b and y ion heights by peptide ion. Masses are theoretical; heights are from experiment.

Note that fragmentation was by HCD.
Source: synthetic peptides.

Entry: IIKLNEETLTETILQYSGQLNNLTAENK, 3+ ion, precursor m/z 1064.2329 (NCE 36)
> 147.113:130 = y1+
> 227.175:220 = b2+
> 261.156:759 = y2+
> 355.270:60 = b3+
> 356.224:50 = b6++
> 390.198:280 = y3+
> 461.235:669 = y4+
> 468.354:190 = b4+
> 471.269:60 = b8++
> 527.811:50 = b9++
> 562.283:999 = y5+
> 578.335:40 = b10++
> 582.397:110 = b5+
> 675.367:360 = y6+
> 693.380:120 = b12++
> 711.440:120 = b6+
> 789.410:390 = y7+
> 790.389:130 = y14++
> 840.483:200 = b7+
> 903.453:519 = y8+
> 941.530:330 = b8+
> 1016.537:360 = y9+
> 1054.614:360 = b9+
> 1144.596:50 = y10+
> 1155.662:140 = b10+
> 1201.617:380 = y11+
> 1284.705:140 = b11+
> 1288.649:400 = y12+
> 1385.752:190 = b12+
> 1451.713:230 = y13+
> 1498.836:60 = b13+

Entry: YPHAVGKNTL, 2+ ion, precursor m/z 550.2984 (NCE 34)
> 132.102:50 = y1+
> 233.150:190 = y2+
> 261.123:140 = b2+
> 347.193:30 = y3+
> 377.206:30 = b7++
> 398.182:200 = b3+
> 420.240:999 = y8++
> 434.227:20 = b8++
> 468.767:310 = y9++
> 469.219:60 = b4+
> 475.287:50 = y4+
> 484.751:70 = b9++
> 532.309:170 = y5+
> 568.288:90 = b5+
> 625.309:50 = b6+
> 631.377:260 = y6+
> 702.414:300 = y7+
> 753.404:70 = b7+
> 839.473:260 = y8+
> 867.447:20 = b8+
> 936.526:20 = y9+

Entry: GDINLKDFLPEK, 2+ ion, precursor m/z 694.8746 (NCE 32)
> 147.113:230 = y1+
> 173.056:30 = b2+
> 276.155:110 = y2+
> 286.140:120 = b3+
> 373.208:999 = y3+
> 400.183:200 = b4+
> 438.745:20 = y7++
> 486.292:90 = y4+
> 495.287:30 = y8++
> 513.267:120 = b5+
> 552.308:130 = y9++
> 608.850:230 = y10++
> 633.361:110 = y5+
> 641.362:20 = b6+
> 666.364:40 = y11++
> 748.388:190 = y6+
> 756.389:120 = b7+
> 876.483:300 = y7+
> 903.457:130 = b8+
> 989.567:150 = y8+
> 1016.541:190 = b9+
> 1103.609:120 = y9+
> 1242.636:20 = b11+

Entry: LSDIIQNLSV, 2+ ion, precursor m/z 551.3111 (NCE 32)
> 118.086:230 = y1+
> 201.123:200 = b2+
> 205.118:999 = y2+
> 318.202:50 = y3+
> 560.304:20 = y5+
> 673.388:20 = y6+
> 784.420:559 = b7+
> 897.504:140 = b8+
> 984.536:40 = b9+

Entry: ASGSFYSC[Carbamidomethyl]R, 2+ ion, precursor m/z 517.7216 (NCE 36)
> 159.076:230 = b2+
> 175.119:220 = y1+
> 293.126:20 = y4++
> 335.150:70 = y2+
> 422.182:619 = y3+
> 585.245:999 = y4+
> 732.313:629 = y5+
> 819.345:260 = y6+
> 876.367:599 = y7+
> 963.399:140 = y8+

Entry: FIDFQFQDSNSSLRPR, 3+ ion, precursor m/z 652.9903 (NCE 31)
> 175.119:87 = y1+
> 261.160:141 = b2+
> 272.172:87 = y2+
> 376.187:119 = b3+
> 428.273:33 = y3+
> 458.752:228 = y8++
> 516.265:54 = y9++
> 580.294:98 = y10++
> 653.829:445 = y11++
> 717.858:228 = y12++
> 791.392:391 = y13++
> 829.464:11 = y7+
> 848.906:999 = y14++
> 905.448:119 = y15++
> 916.496:54 = y8+

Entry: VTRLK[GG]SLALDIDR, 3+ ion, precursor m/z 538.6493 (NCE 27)
> 175.119:100 = y1+
> 201.123:140 = b2+
> 290.146:40 = y2+
> 316.174:80 = y5++
> 351.693:30 = y6++
> 356.727:160 = b5++
> 357.224:110 = b3+
> 400.243:80 = b6++
> 403.230:250 = y3+
> 408.235:30 = y7++
> 456.785:280 = b7++
> 470.309:80 = b4+
> 492.303:380 = b8++
> 518.257:839 = y4+
> 548.846:120 = b9++
> 572.820:30 = y9++
> 606.359:60 = b10++
> 631.341:979 = y5+
> 702.378:999 = y6+
> 707.412:130 = y11++
> 712.446:200 = b5+
> 757.936:300 = y12++
> 799.478:130 = b6+
> 815.462:110 = y7+
> 902.494:220 = y8+
> 912.562:110 = b7+
> 983.600:150 = b8+

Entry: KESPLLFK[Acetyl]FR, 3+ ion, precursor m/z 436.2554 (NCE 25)
> 175.119:40 = y1+
> 246.650:30 = y3++
> 258.145:30 = b2+
> 320.184:320 = y4++
> 322.187:200 = y2+
> 345.177:60 = b3+
> 376.726:80 = y5++
> 442.230:220 = b4+
> 492.293:500 = y3+
> 493.289:90 = b8++
> 555.314:719 = b5+
> 639.361:999 = y4+
> 668.398:280 = b6+
> 752.445:300 = y5+
> 815.466:20 = b7+

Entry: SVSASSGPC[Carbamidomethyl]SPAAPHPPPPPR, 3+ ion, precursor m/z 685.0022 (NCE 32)
> 175.119:50 = y1+
> 187.108:330 = b2+
> 272.172:30 = y2+
> 274.140:160 = b3+
> 282.169:20 = y5++
> 330.695:170 = y6++
> 345.177:50 = b4+
> 369.224:60 = y3+
> 399.224:30 = y7++
> 432.209:30 = b5+
> 447.751:60 = y8++
> 466.277:120 = y4+
> 518.788:20 = y10++
> 563.330:220 = y5+
> 567.314:400 = y11++
> 610.830:210 = y12++
> 660.383:999 = y6+
> 690.846:120 = y13++
> 739.372:559 = y14++
> 767.883:549 = y15++
> 797.442:30 = y7+
> 811.399:410 = y16++
> 854.915:320 = y17++
> 890.433:80 = y18++
> 894.494:360 = y8+
> 933.949:230 = y19++
> 965.532:60 = y9+
> 1036.569:30 = y10+
> 1133.621:220 = y11+
> 1220.653:70 = y12+
> 1380.684:10 = y13+

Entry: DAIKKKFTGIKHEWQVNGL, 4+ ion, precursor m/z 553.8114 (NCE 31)
> 132.102:534 = y1+
> 187.071:148 = b2+
> 189.123:511 = y2+
> 300.155:68 = b3+
> 303.166:57 = y3+
> 342.724:79 = b6++
> 416.258:91 = b7++
> 466.782:79 = b8++
> 499.624:45 = b13+++
> 551.835:79 = b10++
> 561.651:227 = b14+++
> 595.665:45 = y15+++
> 604.337:999 = b15+++
> 612.330:57 = y10++
> 615.882:57 = b11++
> 637.360:636 = b16+++
> 638.363:159 = y16+++
> 675.374:329 = b17+++
> 684.440:45 = b6+
> 694.381:397 = b18+++
> 748.933:136 = b13++
> 841.972:148 = b14++
> 906.002:307 = b15++
> 955.536:79 = b16++

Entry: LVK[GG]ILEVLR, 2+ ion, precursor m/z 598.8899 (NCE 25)
> 175.119:90 = y1+
> 213.160:150 = b2+
> 288.203:80 = y2+
> 387.271:80 = y3+
> 455.298:360 = b3+
> 492.814:999 = y7++
> 516.314:190 = y4+
> 542.348:270 = y8++
> 568.382:150 = b4+
> 629.398:380 = y5+
> 681.466:90 = b5+
> 742.482:579 = y6+
> 810.508:50 = b6+
> 909.577:50 = b7+
> 984.620:420 = y7+
> 1022.661:50 = b8+
> 1083.688:20 = y8+

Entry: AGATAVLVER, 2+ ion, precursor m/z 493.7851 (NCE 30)
> 129.066:200 = b2+
> 175.119:120 = y1+
> 200.103:220 = b3+
> 301.151:190 = b4+
> 304.162:120 = y2+
> 308.195:30 = y5++
> 372.188:140 = b5+
> 394.237:30 = y7++
> 403.230:350 = y3+
> 471.256:70 = b6+
> 516.314:909 = y4+
> 584.340:20 = b7+
> 615.382:999 = y5+
> 686.420:869 = y6+
> 787.467:529 = y7+
> 858.504:110 = y8+
> 915.526:90 = y9+

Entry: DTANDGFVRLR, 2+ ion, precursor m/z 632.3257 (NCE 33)
> 175.119:150 = y1+
> 217.082:80 = b2+
> 288.119:20 = b3+
> 288.203:40 = y2+
> 374.235:999 = y6++
> 402.162:10 = b4+
> 431.748:20 = y7++
> 444.304:10 = y3+
> 488.770:50 = y8++
> 517.189:20 = b5+
> 524.288:80 = y9++
> 543.373:10 = y4+
> 574.812:689 = y10++
> 747.462:60 = y6+
> 862.489:20 = y7+
> 976.448:40 = b9+
> 1047.569:10 = y9+
> 1089.532:20 = b10+